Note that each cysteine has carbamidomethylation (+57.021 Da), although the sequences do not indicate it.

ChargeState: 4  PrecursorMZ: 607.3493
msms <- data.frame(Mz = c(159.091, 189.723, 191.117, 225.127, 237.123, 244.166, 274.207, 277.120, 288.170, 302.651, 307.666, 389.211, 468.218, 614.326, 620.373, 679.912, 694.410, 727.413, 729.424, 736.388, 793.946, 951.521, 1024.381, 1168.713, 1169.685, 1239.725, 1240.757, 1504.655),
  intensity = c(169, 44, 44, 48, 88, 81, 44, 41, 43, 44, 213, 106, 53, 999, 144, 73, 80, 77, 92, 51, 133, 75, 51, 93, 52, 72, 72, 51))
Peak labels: 389.211 [y3], 614.326 [y5], 307.666 [y5++], 727.413 [y6], 1168.713 [b10], 1239.725 [b11], 620.373 [b11++], 729.424 [b13++], 793.946 [b14++], 951.521 [y8-H2O], 468.218 [int. PQNQ], 159.091 [imm(W)]
Match: KLALKTIDWVAFAEIIPQNQK
Estimated confidence: high, 90%
PTMs: none
Formula: C114H184N28O30
Monoisotopic mass: 2425.3733 Da
Precursor mass error: -2.1 ppm
Intensity explained: 71%
Order taken from the database: K1-V10, F12-A13, P17-Q18, N19-K21

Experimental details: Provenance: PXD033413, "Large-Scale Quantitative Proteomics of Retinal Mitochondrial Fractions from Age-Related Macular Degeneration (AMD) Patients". Species: Homo sapiens. Experimental condition: material: retinal pigment epithelium, organelle-enriched fraction; clinical group: no AMD (Minnesota Grading System stage 1). Cleaved with trypsin. The measurements were made on Orbitrap Fusion Lumos.